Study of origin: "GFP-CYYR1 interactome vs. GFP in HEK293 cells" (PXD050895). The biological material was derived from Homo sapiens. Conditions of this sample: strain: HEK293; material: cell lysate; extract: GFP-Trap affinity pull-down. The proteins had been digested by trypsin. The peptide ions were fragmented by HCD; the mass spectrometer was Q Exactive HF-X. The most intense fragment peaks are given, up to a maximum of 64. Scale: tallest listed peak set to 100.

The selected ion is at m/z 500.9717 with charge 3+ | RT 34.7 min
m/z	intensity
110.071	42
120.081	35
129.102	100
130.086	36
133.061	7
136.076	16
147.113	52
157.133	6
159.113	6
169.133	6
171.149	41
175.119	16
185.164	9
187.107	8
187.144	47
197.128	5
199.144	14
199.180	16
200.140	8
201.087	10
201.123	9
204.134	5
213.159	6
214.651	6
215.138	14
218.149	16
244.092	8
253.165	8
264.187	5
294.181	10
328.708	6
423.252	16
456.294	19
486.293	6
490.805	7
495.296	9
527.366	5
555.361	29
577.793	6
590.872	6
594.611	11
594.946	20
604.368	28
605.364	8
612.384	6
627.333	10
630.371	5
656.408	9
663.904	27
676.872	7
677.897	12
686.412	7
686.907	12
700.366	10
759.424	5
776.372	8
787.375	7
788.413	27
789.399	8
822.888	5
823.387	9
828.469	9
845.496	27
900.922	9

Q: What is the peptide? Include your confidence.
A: LRSVVTPARVQFK
Estimated confidence: very high

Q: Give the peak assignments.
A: 120.08 immonium F; 129.10 y(1)-H2O; 130.09 y(1)-NH3; 147.11 y(1); 253.17 b(2)-NH3; 294.18 y(2); 328.71 b(6)^2+; 423.25 y(7)^2+; 456.29 b(4); 490.81 b(9)^2+; 495.30 precursor-NH3^3+; 527.37 a(5); 555.36 b(5); 604.37 b(11)^2+; 656.41 b(6); 677.90 b(12)^2+; 828.47 y(7)-NH3; 845.50 y(7)

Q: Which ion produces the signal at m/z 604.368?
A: The annotation at m/z 604.368 is b(11)^2+, which stands for the first 11 residues (LRSVVTPARVQ), charge 2+.

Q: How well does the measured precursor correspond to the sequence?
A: From the calculated m/z, 500.9718, an error of -0.2 ppm follows.